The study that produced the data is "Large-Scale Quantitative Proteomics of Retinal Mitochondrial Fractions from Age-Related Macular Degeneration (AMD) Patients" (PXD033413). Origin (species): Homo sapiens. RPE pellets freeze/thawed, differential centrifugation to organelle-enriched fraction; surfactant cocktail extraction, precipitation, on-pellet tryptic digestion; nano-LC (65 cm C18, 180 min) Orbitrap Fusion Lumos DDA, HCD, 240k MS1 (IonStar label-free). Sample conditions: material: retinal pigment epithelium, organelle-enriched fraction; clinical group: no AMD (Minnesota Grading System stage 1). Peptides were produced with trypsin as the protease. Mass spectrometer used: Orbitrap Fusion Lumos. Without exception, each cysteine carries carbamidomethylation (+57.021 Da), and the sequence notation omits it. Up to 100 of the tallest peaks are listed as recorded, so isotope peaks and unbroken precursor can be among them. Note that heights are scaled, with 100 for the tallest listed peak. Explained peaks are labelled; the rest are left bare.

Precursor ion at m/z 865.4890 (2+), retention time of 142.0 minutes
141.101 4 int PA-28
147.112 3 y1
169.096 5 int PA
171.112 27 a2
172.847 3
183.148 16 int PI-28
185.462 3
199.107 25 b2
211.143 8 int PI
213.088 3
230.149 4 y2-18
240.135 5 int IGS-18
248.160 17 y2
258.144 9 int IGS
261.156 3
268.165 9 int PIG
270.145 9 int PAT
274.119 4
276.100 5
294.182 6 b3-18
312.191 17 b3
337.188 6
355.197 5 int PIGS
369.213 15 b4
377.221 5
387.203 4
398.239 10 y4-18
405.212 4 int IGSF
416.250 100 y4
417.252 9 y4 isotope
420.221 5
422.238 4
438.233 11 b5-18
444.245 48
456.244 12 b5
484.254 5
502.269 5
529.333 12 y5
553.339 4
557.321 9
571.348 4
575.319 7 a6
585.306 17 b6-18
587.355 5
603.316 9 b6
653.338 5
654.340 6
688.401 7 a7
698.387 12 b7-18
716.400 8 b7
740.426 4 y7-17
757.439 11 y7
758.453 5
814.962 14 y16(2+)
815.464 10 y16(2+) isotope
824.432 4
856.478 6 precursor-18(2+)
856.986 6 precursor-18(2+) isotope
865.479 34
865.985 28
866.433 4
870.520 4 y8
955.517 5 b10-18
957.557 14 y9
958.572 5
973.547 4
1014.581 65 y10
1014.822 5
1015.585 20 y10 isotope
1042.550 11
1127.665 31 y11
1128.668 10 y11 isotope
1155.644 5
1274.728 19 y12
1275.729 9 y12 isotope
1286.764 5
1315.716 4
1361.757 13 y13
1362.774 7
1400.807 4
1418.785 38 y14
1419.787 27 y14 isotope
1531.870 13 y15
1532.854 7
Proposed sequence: TPIGSFLGSLS(fo)LLPATK (confidence 75%)
Measured neutral mass: 1728.963 Da